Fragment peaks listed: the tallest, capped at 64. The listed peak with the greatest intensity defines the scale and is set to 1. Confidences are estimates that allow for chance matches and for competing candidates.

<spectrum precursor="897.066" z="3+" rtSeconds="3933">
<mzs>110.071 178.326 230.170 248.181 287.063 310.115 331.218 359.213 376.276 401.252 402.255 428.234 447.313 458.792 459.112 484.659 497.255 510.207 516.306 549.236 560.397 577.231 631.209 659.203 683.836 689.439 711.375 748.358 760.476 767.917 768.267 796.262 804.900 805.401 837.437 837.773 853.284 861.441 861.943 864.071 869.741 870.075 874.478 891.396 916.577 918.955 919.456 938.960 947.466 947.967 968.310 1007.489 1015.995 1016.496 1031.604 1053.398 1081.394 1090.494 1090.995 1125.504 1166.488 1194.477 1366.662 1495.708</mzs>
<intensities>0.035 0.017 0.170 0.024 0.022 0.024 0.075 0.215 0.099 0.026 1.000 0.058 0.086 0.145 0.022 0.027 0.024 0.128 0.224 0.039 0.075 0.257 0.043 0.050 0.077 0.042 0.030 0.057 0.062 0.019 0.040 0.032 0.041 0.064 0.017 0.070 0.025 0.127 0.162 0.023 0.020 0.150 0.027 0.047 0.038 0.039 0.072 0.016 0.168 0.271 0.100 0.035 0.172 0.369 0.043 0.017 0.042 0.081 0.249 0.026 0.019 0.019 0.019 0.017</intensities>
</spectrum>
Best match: [TMT6plex]-EC[Trioxidation]C[Methylthio]HGDLLEC[Methylthio]ADDRAELAK[TMT6plex]
Probability: 90%
PTMs: a TMT 6/10/11-plex tag on the N-terminus, trioxidation on C2, methylthio (MMTS) blocking on C3, methylthio (MMTS) blocking on C10 and a TMT 6/10/11-plex tag on K19 | Calculated monoisotopic mass: 2688.1728 Da | Share of listed intensity explained: 64% | Bond coverage: 16 of 18 | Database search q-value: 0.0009 | Protein match: Albumin (Alb, P07724) | Protein's organism: Mus musculus
Fragment assignments: 110.071 imm(H); 230.170 cleaved tag; 287.063 internal C[Methylthio]H; 310.115 internal HGD; 331.218 a(1); 359.213 b(1); 376.276 y(1); 447.313 y(2); 458.792 y(6)++; 459.112 internal C[Methylthio]HGD; 484.659 b(6)++; 510.207 b(2); 516.306 y(7)++; 560.397 y(3); 631.209 a(3); 659.203 b(3); 683.836 y(10)++; 689.439 y(4); 748.358 y(11)++; 760.476 y(5); 768.267 a(4); 796.262 b(4); 804.900 y(12)++; 805.401 y(12)++ 13C; 853.284 b(5); 861.441 y(13)++; 861.943 y(13)++ 13C; 891.396 precursor-NH3+++; 916.577 y(6); 918.955 y(14)++; 919.456 y(14)++ 13C; 938.960 y(15)-NH3++; 947.466 y(15)++; 947.967 y(15)++ 13C; 968.310 b(6); 1007.489 y(16)-NH3++; 1015.995 y(16)++; 1016.496 y(16)++ 13C; 1031.604 y(7); 1053.398 a(7); 1081.394 b(7); 1090.494 y(17)++; 1166.488 a(8); 1194.477 b(8); 1366.662 y(10); 1495.708 y(11)

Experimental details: Species: Mus musculus. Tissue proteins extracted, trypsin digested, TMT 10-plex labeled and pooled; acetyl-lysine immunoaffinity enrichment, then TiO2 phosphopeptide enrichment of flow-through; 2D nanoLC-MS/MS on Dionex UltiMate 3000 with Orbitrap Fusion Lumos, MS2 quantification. Sample details: strain: C57BL/6J; material: quadriceps muscle; extract: TiO2 phosphopeptide enrichment (acetyl-lysine flow-through); sex: male; mixed groups: young, aged, aged + Corylin, pooled reference. Proteolysis: trypsin. Data acquired on Orbitrap Fusion Lumos.